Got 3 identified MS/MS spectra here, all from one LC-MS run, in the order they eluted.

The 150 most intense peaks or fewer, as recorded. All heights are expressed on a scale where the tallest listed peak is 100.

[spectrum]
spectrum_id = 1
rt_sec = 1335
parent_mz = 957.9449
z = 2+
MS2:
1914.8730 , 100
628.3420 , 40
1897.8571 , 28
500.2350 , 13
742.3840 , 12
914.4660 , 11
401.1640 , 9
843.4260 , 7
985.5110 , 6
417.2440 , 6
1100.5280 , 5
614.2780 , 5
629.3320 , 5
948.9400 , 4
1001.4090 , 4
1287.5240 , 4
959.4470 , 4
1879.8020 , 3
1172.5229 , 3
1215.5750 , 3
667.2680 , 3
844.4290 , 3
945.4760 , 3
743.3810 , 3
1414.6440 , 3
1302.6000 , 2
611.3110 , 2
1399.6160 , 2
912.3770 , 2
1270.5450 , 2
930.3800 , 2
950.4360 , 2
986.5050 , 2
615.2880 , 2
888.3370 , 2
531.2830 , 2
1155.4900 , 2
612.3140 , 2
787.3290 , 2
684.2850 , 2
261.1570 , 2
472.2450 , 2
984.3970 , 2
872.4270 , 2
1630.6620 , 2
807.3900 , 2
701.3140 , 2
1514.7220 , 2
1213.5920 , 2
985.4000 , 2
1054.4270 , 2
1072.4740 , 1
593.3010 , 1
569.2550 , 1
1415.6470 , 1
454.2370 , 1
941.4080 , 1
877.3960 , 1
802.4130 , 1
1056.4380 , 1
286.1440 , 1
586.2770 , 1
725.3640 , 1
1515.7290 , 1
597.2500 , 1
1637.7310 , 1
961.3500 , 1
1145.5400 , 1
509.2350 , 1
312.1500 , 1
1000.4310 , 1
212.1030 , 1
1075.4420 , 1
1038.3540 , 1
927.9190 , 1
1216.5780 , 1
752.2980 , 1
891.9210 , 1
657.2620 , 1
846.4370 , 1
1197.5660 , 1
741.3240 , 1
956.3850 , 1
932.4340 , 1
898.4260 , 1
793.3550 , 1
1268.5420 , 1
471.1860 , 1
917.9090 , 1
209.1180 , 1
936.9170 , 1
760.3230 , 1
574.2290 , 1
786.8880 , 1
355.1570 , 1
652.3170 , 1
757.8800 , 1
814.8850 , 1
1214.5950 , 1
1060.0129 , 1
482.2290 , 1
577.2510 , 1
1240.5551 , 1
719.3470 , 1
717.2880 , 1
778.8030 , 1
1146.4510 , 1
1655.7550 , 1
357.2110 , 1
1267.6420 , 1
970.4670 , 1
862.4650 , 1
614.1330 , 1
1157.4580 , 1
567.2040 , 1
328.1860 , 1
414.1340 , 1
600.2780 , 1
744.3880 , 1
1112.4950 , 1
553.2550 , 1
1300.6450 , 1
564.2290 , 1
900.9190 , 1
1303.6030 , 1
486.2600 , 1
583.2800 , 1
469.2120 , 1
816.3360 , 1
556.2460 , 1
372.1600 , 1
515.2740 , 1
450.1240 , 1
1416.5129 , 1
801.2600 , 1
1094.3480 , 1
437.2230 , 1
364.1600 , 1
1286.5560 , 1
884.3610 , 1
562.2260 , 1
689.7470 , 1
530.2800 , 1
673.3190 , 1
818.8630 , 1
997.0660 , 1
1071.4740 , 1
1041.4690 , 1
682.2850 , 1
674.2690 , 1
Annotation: 212.1030 [int(NP)] | 261.1570 [y(2)] | 286.1440 [b(3)] | 328.1860 [int(LDV)] | 401.1640 [b(4)] | 417.2440 [y(4)] | 482.2290 [b(5)-H2O] | 500.2350 [b(5)] | 531.2830 [y(5)] | 597.2500 [b(6)-NH3] | 611.3110 [y(6)-NH3] | 612.3140 [y(6)-NH3 isotope] | 614.2780 [b(6)] | 628.3420 [y(6)] | 673.3190 [a(7)] | 684.2850 [b(7)-NH3] | 701.3140 [b(7)] | 725.3640 [y(7)-NH3] | 742.3840 [y(7)] | 743.3810 [y(7) isotope] | 744.3880 [y(7) 2nd isotope] | 843.4260 [y(8)] | 844.4290 [y(8) isotope] | 891.9210 [y(18)-NH3++] | 912.3770 [b(9)-H2O] | 914.4660 [y(9)] | 930.3800 [b(9)] | 948.9400 [prec-H2O++] | 984.3970 [b(10)-NH3] | 985.4000 [b(10)-NH3 isotope] | 985.5110 [y(10)] | 1001.4090 [b(10)] | 1054.4270 [b(11)-H2O] | 1072.4740 [b(11)] | 1100.5280 [y(11)] | 1155.4900 [b(12)-H2O] | 1197.5660 [y(12)-NH3] | 1287.5240 [b(13)] | 1514.7220 [y(15)] | 1515.7290 [y(15) isotope] | 1637.7310 [b(17)-NH3] | 1914.8730 [prec]
Candidates, best first: {"DGLDVNSNN(deam)AATNPNGVNK": "95%"}
PTMs: deamidation on N9
Theoretical neutral mass: 1913.8715 Da
Explained intensity: 63%
Protein match: Outer membrane protein beta-barrel domain-containing protein (Fjoh_1311, A5FKD0)
Precursor neutral mass: 1913.875 Da
Order not fixed by the main ion series: D1-L3, G16-V17, N18-K19

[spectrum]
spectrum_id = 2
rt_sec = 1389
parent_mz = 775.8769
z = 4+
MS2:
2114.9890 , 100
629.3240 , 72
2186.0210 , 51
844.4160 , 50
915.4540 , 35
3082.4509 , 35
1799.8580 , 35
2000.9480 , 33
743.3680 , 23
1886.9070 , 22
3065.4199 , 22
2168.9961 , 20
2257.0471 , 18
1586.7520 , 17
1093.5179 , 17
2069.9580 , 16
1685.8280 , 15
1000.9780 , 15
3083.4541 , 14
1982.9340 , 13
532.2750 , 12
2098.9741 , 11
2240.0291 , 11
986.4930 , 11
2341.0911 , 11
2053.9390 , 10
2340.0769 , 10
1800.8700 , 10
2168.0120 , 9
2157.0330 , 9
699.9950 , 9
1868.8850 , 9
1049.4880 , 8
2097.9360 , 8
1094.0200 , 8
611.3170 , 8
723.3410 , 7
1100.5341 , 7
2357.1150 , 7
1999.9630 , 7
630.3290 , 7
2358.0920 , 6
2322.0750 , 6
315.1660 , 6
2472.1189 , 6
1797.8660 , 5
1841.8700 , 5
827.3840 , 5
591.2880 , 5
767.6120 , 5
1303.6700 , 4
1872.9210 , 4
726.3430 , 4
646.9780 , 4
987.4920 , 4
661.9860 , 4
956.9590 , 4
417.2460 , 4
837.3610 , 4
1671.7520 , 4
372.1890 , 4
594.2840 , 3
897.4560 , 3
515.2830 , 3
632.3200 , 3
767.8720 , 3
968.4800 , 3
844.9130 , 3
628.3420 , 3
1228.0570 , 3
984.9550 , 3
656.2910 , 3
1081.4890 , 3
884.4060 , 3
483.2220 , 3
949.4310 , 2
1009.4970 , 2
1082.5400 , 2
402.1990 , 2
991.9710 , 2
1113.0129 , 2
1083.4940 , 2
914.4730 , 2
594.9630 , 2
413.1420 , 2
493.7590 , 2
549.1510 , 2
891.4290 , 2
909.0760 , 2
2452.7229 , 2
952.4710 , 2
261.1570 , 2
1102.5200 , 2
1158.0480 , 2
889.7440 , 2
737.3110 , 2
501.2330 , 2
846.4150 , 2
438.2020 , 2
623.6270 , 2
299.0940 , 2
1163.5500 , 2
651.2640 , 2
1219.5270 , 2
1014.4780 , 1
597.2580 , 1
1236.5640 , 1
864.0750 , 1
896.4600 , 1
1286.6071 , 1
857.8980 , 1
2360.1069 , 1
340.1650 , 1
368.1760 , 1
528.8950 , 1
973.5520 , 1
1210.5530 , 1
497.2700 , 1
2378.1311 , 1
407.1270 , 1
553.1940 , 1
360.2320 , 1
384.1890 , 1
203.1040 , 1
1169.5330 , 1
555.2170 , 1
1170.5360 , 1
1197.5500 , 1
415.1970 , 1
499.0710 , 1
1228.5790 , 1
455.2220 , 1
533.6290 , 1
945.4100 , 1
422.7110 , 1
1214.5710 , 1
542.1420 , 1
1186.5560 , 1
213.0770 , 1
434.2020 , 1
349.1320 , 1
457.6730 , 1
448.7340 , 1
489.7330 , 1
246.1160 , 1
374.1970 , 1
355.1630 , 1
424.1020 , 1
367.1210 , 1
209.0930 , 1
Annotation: 203.1040 [b(2)] | 261.1570 [y(2)] | 315.1660 [y(6)++] | 372.1890 [y(7)++] | 384.1890 [b(4)-H2O] | 402.1990 [b(4)] | 415.1970 [int(VNSN)] | 417.2460 [y(4)] | 422.7110 [y(8)++] | 483.2220 [int(PN(deam)GVN)] | 497.2700 [b(5)-H2O] | 515.2830 [b(5)] | 532.2750 [y(5)] | 629.3240 [y(6)] | 630.3290 [y(6) isotope] | 726.3430 [y(7)-NH3] | 743.3680 [y(7)] | 827.3840 [y(8)-NH3] | 844.4160 [y(8)] | 891.4290 [b(16)-H2O++] | 915.4540 [y(9)] | 949.4310 [y(19)-NH3++] | 968.4800 [y(10)-H2O] | 986.4930 [y(10)] | 987.4920 [y(10) isotope] | 991.9710 [b(18)-H2O++] | 1000.9780 [b(18)++] | 1049.4880 [b(19)-NH3++] | 1083.4940 [y(11)-NH3] | 1093.5179 [b(20)++] | 1094.0200 [b(20)++ isotope] | 1100.5341 [y(11)] | 1197.5500 [y(12)-NH3] | 1214.5710 [y(12)] | 1228.0570 [b(23)-NH3++] | 1236.5640 [b(23)++] | 1586.7520 [b(14)] | 1685.8280 [b(15)] | 1799.8580 [b(16)] | 1800.8700 [b(16) isotope] | 1868.8850 [b(17)-H2O] | 1886.9070 [b(17)] | 1982.9340 [b(18)-H2O] | 2000.9480 [b(18)] | 2053.9390 [y(20)-NH3] | 2097.9360 [b(19)-NH3] | 2114.9890 [b(19)] | 2168.0120 [b(20)-H2O] | 2168.9961 [b(20)-NH3] | 2186.0210 [b(20)] | 2240.0291 [b(21)-NH3] | 2257.0471 [b(21)] | 2340.0769 [b(22)-H2O] | 2341.0911 [b(22)-H2O isotope]
Candidates, best first: {"TTAQIHTNYRDGLDVNSNNAATNPN(deam)GVNK": "98%"}
PTMs: deamidation on N25
Theoretical neutral mass: 3099.4606 Da
Explained intensity: 69%
Protein match: Outer membrane protein beta-barrel domain-containing protein (Fjoh_1311, A5FKD0)
Precursor neutral mass: 3099.478 Da
Order not fixed by the main ion series: A3-Q4, H6-D14, G26-V27, N28-K29

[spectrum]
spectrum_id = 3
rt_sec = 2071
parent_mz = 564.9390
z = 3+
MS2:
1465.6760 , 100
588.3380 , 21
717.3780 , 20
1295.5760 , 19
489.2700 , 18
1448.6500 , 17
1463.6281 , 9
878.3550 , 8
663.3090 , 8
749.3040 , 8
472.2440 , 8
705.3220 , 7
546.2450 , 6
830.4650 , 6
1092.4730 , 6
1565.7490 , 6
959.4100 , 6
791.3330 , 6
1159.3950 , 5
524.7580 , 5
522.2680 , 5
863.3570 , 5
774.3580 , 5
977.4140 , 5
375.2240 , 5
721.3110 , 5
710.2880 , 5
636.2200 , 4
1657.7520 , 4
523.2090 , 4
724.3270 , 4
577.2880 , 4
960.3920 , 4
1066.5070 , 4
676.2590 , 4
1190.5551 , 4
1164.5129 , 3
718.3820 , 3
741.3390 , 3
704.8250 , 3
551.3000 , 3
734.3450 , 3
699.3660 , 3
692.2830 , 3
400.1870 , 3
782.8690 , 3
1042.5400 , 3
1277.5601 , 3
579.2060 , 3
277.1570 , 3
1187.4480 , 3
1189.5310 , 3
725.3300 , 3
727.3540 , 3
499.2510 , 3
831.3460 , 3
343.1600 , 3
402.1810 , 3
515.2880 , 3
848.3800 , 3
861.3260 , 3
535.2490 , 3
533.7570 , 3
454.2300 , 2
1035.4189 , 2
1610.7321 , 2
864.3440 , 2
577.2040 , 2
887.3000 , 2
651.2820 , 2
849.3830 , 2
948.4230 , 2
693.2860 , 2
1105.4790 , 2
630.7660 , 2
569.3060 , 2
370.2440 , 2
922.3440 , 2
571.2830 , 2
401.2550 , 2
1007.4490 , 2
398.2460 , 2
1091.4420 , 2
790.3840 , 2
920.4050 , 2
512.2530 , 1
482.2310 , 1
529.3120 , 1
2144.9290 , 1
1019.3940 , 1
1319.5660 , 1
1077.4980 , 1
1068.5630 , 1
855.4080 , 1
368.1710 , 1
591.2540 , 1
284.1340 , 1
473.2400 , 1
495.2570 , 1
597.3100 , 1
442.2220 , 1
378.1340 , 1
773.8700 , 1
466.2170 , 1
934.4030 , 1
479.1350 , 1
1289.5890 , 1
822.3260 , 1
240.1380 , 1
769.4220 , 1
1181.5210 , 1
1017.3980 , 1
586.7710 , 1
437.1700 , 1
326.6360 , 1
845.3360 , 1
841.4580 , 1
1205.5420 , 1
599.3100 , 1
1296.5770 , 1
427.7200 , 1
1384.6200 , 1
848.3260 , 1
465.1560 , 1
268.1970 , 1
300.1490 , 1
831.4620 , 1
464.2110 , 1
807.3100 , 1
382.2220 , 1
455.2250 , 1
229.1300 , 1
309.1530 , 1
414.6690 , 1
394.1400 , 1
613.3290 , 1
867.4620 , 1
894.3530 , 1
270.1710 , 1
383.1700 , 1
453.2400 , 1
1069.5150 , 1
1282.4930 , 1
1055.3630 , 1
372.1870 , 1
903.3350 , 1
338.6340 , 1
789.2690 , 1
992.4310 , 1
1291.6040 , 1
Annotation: 343.1600 [int(IND)] | 370.2440 [a(5)] | 375.2240 [y(3)] | 398.2460 [b(5)] | 400.1870 [int(GIND)] | 465.1560 [int(DPD(al)I)] | 472.2440 [y(4)-NH3] | 489.2700 [y(4)] | 495.2570 [b(6)-NH3] | 524.7580 [y(9)-H2O++] | 533.7570 [y(9)++] | 588.3380 [y(5)] | 692.2830 [int(PD(al)IEVN)] | 693.2860 [int(PD(al)IEVN) isotope] | 699.3660 [y(6)-H2O] | 704.8250 [y(12)++] | 717.3780 [y(6)] | 718.3820 [y(6) isotope] | 724.3270 [y(13)-H2O++] | 773.8700 [y(14)-H2O++] | 774.3580 [y(14)-NH3++] | 782.8690 [y(14)++] | 830.4650 [y(7)] | 831.4620 [y(7) isotope] | 845.3360 [b(9)-H2O] | 863.3570 [b(9)] | 959.4100 [b(10)-NH3] | 1066.5070 [y(9)] | 1105.4790 [b(11)] | 1164.5129 [y(10)-NH3] | 1181.5210 [y(10)] | 1277.5601 [y(11)-H2O] | 1295.5760 [y(11)] | 1296.5770 [y(11) isotope] | 1448.6500 [y(13)-NH3] | 1465.6760 [y(13)]
Candidates, best first: {"GAVGINDPDIEVNVEK plus an aluminium ion in place of three protons (+23.958 Da), site not determined": "90%"}
Protein match: Chemotaxis protein MotB (SAMN05444388_11065, A0A1M5SNU0)
Precursor neutral mass: 1691.795 Da

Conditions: Sample: Flavobacterium johnsoniae. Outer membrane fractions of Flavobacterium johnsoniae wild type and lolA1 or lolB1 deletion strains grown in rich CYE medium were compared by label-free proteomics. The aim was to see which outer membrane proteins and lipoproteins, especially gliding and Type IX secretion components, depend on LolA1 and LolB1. For digestion, trypsin was used. Acquired on timsTOF Pro.